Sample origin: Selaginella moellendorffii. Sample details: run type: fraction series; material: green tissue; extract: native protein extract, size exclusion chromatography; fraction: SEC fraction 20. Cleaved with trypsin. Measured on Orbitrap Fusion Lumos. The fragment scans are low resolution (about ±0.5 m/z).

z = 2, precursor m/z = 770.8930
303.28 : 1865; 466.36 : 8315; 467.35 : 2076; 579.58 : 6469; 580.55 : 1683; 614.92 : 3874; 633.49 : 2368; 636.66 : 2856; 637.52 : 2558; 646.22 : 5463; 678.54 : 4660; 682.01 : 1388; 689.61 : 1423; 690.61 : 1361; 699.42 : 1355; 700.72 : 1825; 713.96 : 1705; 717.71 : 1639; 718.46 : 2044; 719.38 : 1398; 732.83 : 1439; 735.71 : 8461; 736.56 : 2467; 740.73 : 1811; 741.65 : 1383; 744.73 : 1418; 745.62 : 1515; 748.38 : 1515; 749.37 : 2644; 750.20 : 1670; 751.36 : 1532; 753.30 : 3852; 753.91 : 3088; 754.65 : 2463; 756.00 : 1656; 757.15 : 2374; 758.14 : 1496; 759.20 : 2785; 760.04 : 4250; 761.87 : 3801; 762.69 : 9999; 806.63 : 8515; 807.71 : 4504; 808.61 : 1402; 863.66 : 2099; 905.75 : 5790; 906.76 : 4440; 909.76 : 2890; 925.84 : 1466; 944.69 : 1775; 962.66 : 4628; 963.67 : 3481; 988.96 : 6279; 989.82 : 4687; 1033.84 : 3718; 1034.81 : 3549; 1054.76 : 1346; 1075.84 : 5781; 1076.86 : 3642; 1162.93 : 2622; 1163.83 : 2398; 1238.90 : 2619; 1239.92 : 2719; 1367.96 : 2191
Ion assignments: 303.28 [y3], 466.36 [y4], 579.58 [y5], 678.54 [y6], 806.63 [y7], 905.75 [y8], 1033.84 [y9], 1162.93 [y10], 646.22 [y11^2], 689.61 [y12^2], 636.66 [b5], 735.71 [b6], 863.66 [b7], 962.66 [b8], 1075.84 [b9], 1238.90 [b10], 718.46 [b6-17], 944.69 [b8-18], 761.87 [prec-18^2], 467.35 [y4 13C], 580.55 [y5 13C], 736.56 [b6 13C], 807.71 [y7 13C], 963.67 [b8 13C], 1076.86 [b9 13C], 1163.83 [y10 13C]
Match: YSQEQVQVIYGAR [high]
PTMs: none
Chemical formula: C68H105N19O22
Error: +2.1 ppm
Matched intensity: 51%
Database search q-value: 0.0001
Source protein: DDT domain-containing protein (SELMODRAFT_423936, D8SNA1)
Organism: Selaginella moellendorffii
Measured neutral mass: 1539.771 Da